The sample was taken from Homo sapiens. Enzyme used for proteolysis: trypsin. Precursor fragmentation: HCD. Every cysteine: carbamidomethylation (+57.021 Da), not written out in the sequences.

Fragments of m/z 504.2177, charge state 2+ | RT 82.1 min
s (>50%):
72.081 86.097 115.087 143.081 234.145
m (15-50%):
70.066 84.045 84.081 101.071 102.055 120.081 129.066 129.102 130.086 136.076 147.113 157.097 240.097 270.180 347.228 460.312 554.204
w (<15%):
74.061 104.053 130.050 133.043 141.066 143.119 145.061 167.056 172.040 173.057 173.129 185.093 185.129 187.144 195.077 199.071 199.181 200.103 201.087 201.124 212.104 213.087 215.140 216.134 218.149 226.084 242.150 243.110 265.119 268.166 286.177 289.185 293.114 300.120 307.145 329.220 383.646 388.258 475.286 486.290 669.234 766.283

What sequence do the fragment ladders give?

Converting the precursor at m/z 504.2177 (2+) to neutral mass gives 1006.421 Da.

y series (read from the C-terminus; start 19.018, water plus a proton):
y1 147.113: +128.095 = K
y2 307.145: +160.032 = C(+57.02)
y4 554.204: +247.059 = a gap consistent with C(+57.02) + S
y5 669.234: +115.030 = D
y6 766.283: +97.049 = P
From the end of the y ladder to the whole peptide (MH+): 241.15 = a gap consistent with L/I + Q

Start at 1.007 (a proton) and follow the b series from the N-terminus:
b ion 143.081: +142.074 = tentatively A + A
b ion 242.150: +99.069 = V

Putting the steps together: (142.074 Da)VPD(247.059 Da)CK. This is not a full sequence.

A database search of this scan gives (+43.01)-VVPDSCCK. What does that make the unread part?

(+43.01)-V accounts for the 142.074 gap (calc. 142.074).
SC(+57.02) accounts for the 247.059 gap (calc. 247.063).
Total: 1006.421 Da calculated, 1006.421 Da from the precursor.

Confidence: 0.99
Assigned peaks:
b1	143.081
imm V	72.081
a1	115.087
y1-18	129.102
y1	147.113
imm P	70.066
imm K-17	84.081
y1-17	130.086
y4	554.204
y6	766.283
y5	669.234
y6^2+	383.646
b2	242.150
y2	307.145
imm C(cam)	133.043
internal-PDS	300.120